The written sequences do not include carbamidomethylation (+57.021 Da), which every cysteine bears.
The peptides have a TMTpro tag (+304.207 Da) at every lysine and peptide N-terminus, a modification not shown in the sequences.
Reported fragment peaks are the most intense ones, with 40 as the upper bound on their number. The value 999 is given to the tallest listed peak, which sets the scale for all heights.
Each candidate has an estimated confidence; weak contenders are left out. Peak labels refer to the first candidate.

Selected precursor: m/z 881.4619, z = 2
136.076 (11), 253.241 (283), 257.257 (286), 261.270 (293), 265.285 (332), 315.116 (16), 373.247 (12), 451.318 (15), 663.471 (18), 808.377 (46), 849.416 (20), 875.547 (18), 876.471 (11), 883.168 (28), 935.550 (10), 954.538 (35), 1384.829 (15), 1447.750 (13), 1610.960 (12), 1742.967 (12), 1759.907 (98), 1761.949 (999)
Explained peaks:
451.318 y(1)
808.377 b(4)
954.538 y(5)
Interpretation: CEVDPMFQK (very likely)
PTMs: only the fixed ones
Calculated mass: 1760.9087 Da
Intensity explained: 4%
Cleavages seen: 2 of 8
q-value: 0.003
Source protein: Condensin complex subunit 2 (Ncaph, A0A9J7JTW2)
Position in protein: 233-241
Organism: Cricetulus griseus
Precursor neutral mass: 1760.909 Da

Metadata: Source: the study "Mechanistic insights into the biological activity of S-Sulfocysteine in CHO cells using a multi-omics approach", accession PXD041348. The specimen is from Cricetulus griseus. The protease used was trypsin. Spectra from timsTOF Pro.